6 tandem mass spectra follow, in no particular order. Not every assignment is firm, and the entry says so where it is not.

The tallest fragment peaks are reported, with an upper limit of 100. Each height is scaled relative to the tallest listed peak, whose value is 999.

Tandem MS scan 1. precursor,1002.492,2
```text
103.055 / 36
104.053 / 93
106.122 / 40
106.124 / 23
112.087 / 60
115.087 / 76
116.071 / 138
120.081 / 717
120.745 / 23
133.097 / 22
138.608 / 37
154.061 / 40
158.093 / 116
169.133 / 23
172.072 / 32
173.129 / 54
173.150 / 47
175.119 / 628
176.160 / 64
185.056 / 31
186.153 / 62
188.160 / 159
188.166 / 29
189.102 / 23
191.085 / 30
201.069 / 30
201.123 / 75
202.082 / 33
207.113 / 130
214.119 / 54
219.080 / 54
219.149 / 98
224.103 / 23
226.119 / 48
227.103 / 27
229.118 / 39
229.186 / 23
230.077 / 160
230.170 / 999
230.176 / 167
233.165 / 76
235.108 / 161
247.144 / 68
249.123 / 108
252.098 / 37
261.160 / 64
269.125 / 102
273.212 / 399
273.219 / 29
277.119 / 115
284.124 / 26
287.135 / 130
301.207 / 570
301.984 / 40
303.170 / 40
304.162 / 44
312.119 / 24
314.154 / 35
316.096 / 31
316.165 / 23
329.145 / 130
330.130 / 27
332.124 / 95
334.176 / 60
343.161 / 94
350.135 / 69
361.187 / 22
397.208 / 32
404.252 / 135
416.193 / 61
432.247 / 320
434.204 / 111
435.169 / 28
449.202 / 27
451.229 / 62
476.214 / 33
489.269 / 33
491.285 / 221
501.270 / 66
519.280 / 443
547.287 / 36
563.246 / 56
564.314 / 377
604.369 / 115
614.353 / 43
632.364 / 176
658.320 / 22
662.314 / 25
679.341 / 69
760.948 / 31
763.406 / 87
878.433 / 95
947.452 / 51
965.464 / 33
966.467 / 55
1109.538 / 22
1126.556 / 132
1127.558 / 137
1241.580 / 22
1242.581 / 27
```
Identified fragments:
175.119 y1
304.162 y2
451.229 y3
564.314 y4
679.341 y5
1126.556 y9
1241.580 y10
301.207 b1
432.247 b2
519.280 b3
632.364 b4
763.406 b5
878.433 b6
965.464 b7
158.093 y1-NH3
287.135 y2-NH3
434.204 y3-NH3
547.287 y4-NH3
662.314 y5-NH3
501.270 b3-H2O
614.353 b4-H2O
947.452 b7-H2O
273.212 a1
404.252 a2
491.285 a3
604.369 a4
173.129 int SI-CO
191.085 int MS-CO
201.069 int MS-H2O
201.123 int SI
202.082 int ND-CO
207.113 int SF-CO
214.119 int VN
219.080 int MS
219.149 int FV-CO
229.118 int DI
230.077 int ND
233.165 int IF-CO
235.108 int SF
247.144 int FV
249.123 int FE-CO
261.160 int IF
277.119 int FE
316.165 int SFV-H2O
329.145 int VND
332.124 int N(+0.98)SF-H2O
334.176 int SFV
343.161 int NDI
350.135 int N(+0.98)SF
361.187 int FVN
449.202 int N(+0.98)SFV
476.214 int FVND
104.053 imm. M
112.087 imm. R-NH3
120.081 imm. F
230.170 tag ion
1127.558 y9 isotope
1242.581 y10 isotope
Likeliest peptide: (+229.16)-AMSIMN(+0.98)SFVNDIFER
Confidence in the match: near certain
Calculated mass: 2002.9695 Da | Explained intensity: 81% | Protein: Histone H2B (His2B, P02283) | Protein's organism: Drosophila melanogaster | Order not shown by the fragments: F8-N10

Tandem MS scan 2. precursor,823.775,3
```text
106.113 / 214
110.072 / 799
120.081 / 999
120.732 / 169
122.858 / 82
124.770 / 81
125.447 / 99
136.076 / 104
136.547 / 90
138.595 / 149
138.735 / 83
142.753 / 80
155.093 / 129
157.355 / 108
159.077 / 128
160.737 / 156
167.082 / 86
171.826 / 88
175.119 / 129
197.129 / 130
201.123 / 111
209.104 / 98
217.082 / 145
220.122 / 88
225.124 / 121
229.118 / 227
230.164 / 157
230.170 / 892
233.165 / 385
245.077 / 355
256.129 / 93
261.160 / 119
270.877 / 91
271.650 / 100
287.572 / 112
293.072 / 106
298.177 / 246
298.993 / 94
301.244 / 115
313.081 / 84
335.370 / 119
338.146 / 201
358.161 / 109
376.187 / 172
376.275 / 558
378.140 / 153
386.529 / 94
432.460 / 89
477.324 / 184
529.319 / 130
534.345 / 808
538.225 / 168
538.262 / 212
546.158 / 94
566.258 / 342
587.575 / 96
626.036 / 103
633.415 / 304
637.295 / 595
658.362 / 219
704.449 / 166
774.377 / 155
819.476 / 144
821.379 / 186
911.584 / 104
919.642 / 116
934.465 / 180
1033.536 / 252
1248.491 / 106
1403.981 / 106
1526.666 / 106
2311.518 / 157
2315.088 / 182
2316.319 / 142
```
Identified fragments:
376.275 y1
477.324 y2
534.345 y3
633.415 y4
704.449 y5
819.476 y6
566.258 b5
637.295 b6
821.379 b8
934.465 b9
1033.536 b10
538.262 a5
256.129 int APS
298.177 int PSI
338.146 int EHA
358.161 int IDE
376.187 int FID
110.072 imm. H
120.081 imm. F
230.170 tag ion
Likeliest peptide: VAEEHAPSIVFIDEIDAVGTK(+229.16)
Confidence in the match: near certain
Calculated mass: 2468.3002 Da | Explained intensity: 51% | Protein: 26S proteasome regulatory subunit 4 (Rpt2, P48601) | Protein's organism: Drosophila melanogaster | Order not shown by the fragments: V1-H5, P7-S8, F11-I15

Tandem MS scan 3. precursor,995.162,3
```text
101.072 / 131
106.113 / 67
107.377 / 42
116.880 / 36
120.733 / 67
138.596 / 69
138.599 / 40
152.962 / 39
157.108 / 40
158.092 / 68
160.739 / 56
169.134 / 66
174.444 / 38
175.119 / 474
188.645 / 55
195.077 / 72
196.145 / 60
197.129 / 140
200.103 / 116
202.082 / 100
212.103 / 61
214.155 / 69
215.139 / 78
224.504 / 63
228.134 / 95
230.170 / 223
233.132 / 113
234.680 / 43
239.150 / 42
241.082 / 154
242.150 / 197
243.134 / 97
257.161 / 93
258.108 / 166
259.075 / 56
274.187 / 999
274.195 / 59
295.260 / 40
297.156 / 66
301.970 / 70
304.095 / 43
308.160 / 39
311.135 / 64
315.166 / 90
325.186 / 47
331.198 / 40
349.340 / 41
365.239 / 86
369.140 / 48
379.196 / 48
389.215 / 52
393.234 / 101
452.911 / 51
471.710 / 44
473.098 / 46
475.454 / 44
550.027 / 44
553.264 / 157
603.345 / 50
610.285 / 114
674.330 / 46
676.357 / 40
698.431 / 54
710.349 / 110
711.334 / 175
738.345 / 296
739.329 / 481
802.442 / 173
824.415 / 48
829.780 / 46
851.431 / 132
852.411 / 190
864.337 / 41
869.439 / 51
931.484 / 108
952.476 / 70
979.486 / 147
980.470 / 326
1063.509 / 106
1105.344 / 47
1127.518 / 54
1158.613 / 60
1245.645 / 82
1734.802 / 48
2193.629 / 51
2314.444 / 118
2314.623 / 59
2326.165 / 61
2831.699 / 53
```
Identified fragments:
175.119 y1
274.187 y2
389.215 y3
603.345 y5
802.442 y7
931.484 y8
1158.613 y10
1245.645 y11
393.234 b1
553.264 b2
610.285 b3
739.329 b4
852.411 b5
980.470 b6
157.108 y1-H2O
158.092 y1-NH3
257.161 y2-NH3
1063.509 b7-CH4SO
365.239 a1
711.334 a4
824.415 a5
952.476 a6
197.129 int IT-H2O
200.103 int AQ
202.082 int SN
214.155 int LQ-CO
215.139 int IT
228.134 int NL
242.150 int LQ
243.134 int Q(+0.98)L
258.108 int QE
297.156 int ISN-H2O
315.166 int ISN
101.072 imm. Q
230.170 tag ion
Likeliest peptide: (+229.16)-YC(+57.02)GQ(+0.98)LQM(+15.99)IQEQISNLEAQITDVR
Confidence in the match: likely
Not ruled out: (+229.16)-YC(+57.02)GQLQ(+0.98)M(+15.99)IQEQISNLEAQITDVR (long shot)
Protein: Keratin, type I cytoskeletal 9 (KRT9, P35527) | Protein's organism: Homo sapiens

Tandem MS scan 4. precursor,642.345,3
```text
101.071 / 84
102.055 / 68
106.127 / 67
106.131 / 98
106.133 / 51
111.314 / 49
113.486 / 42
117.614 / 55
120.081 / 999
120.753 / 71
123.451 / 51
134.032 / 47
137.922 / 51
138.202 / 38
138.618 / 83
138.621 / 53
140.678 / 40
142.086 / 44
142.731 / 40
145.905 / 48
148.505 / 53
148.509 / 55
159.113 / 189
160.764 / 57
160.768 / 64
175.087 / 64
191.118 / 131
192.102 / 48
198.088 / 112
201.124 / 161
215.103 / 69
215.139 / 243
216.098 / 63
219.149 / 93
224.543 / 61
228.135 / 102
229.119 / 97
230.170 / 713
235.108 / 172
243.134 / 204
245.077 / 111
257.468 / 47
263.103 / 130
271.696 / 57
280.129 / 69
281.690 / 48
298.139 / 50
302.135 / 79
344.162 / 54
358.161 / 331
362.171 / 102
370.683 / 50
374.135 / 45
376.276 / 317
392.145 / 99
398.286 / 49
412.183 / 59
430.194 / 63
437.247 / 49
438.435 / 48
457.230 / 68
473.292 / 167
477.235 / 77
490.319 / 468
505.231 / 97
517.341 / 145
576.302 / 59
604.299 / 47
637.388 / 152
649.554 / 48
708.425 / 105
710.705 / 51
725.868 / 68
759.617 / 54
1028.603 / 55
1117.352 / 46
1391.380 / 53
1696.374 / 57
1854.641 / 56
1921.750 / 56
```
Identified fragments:
376.276 y1
490.319 y2
637.388 y3
708.425 y4
243.134 b2
358.161 b3
505.231 b4
604.299 b5
473.292 y2-NH3
215.139 a2
477.235 a4
576.302 a5
302.135 int SVD
362.171 int DFV
374.135 int EDF-H2O
392.145 int EDF
430.194 int QSVD
101.071 imm. Q
102.055 imm. E
120.081 imm. F
230.170 tag ion
Likeliest peptide: LEDFVQSVDIAAFNK(+229.16)
Confidence in the match: near certain
Calculated mass: 1924.0145 Da | Explained intensity: 52% | Protein: Probable elongation factor 1-delta (eEF1delta, Q9VL18) | Protein's organism: Drosophila melanogaster | Order not shown by the fragments: L1-E2, Q6-A11

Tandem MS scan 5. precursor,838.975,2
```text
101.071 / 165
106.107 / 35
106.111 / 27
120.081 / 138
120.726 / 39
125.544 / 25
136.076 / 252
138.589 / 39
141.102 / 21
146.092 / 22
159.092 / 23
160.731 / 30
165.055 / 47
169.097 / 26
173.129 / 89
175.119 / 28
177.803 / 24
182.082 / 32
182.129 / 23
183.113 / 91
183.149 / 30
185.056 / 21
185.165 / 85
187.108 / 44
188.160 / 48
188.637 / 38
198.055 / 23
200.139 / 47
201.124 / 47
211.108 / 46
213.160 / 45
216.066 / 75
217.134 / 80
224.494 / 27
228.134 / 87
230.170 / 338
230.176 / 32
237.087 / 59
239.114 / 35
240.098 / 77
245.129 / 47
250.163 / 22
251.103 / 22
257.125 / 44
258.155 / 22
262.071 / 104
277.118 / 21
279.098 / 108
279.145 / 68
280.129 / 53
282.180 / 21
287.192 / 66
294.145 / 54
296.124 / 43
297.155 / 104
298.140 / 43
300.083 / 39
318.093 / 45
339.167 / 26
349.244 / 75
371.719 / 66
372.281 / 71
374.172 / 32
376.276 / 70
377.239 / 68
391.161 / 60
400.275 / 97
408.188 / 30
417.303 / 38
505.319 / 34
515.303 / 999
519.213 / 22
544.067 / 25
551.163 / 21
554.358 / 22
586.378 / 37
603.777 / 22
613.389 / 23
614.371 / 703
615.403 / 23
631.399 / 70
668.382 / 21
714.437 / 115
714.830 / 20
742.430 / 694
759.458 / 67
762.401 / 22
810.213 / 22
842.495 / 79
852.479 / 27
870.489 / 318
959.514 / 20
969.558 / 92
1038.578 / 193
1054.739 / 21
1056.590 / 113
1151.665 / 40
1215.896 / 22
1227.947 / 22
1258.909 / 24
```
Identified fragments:
182.082 y1
296.124 y2
287.192 b1
400.275 b2
515.303 b3
614.371 b4
742.430 b5
870.489 b6
969.558 b7
1056.590 b8
279.098 y2-NH3
852.479 b6-H2O
1038.578 b8-H2O
1151.665 b9-H2O
372.281 a2
586.378 a4
714.437 a5
842.495 a6
169.097 int VS-H2O
173.129 int SL-CO
183.113 int SL-H2O
185.165 int LV-CO
187.108 int VS
200.139 int VQ-CO
201.124 int SL
213.160 int LV
228.134 int VQ
257.125 int QQ
101.071 imm. Q
136.076 imm. Y
230.170 tag ion
Likeliest peptide: (+229.16)-GIDVQQVSLVINY
Confidence in the match: near certain
Calculated mass: 1675.9348 Da | Explained intensity: 65% | Order not shown by the fragments: L9-I11

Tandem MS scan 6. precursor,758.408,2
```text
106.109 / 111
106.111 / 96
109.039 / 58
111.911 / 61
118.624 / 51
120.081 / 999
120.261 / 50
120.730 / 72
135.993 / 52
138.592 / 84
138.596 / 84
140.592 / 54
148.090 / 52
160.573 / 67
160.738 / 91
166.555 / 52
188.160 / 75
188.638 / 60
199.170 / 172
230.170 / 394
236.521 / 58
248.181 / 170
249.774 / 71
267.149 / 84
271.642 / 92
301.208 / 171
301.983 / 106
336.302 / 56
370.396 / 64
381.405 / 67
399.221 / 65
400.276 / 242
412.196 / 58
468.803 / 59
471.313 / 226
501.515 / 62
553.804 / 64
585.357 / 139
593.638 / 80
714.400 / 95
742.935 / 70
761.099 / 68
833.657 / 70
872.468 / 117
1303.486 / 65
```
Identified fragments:
301.208 b1
400.276 b2
471.313 b3
585.357 b4
714.400 b5
872.468 b7
120.081 imm. F
230.170 tag ion
Likeliest peptide: (+229.16)-AVANETGAFFFL
Confidence in the match: near certain
Calculated mass: 1514.7972 Da | Explained intensity: 46% | Order not shown by the fragments: T6-G7, A8-L12

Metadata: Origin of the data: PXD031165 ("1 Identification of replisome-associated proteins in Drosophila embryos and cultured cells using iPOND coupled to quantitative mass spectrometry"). Sample species: Drosophila melanogaster. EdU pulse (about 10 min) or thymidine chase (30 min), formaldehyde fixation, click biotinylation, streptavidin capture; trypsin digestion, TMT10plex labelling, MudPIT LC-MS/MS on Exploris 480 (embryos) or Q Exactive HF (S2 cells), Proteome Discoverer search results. Recorded for this sample: material: whole embryos; time: 3-5 h after egg laying (post-MZT); extract: iPOND streptavidin pull-down of EdU-labelled nascent chromatin; multiplexed conditions: EdU pulse and thymidine chase replicates. Enzyme used for proteolysis: trypsin. Fragmentation was carried out by HCD.